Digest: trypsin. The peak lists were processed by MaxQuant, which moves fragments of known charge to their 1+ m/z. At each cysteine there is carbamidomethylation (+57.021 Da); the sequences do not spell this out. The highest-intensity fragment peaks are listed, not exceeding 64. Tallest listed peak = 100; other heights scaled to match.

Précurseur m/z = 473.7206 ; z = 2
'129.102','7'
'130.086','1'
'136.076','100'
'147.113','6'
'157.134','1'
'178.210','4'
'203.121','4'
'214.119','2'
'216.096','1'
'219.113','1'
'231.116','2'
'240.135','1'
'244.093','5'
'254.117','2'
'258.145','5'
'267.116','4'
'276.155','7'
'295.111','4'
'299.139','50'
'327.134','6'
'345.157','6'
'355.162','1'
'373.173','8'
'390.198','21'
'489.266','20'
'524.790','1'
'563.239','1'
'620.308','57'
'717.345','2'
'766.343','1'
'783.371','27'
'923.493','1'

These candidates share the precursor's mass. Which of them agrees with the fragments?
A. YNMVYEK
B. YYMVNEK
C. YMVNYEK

B, i.e. YYMVNEK. Tally of matched b and y ions: 3 for A, 7 for B and 4 for C.

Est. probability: 0.99
Marked peaks:
136.076	immonium Y
620.308	y5+
299.139	a2+
783.371	y6+
390.198	y3+
489.266	y4+
373.173	y3-NH3+
129.102	y1-H2O+
276.155	y2+
345.157	int MVN
147.113	y1+
327.134	b2+
244.093	int NE
258.145	y2-H2O+
203.121	int MV-CO
267.116	int YM-CO
295.111	int YM
214.119	int VN
231.116	int MV
766.343	y6-NH3+
130.086	y1-NH3+
216.096	int NE-CO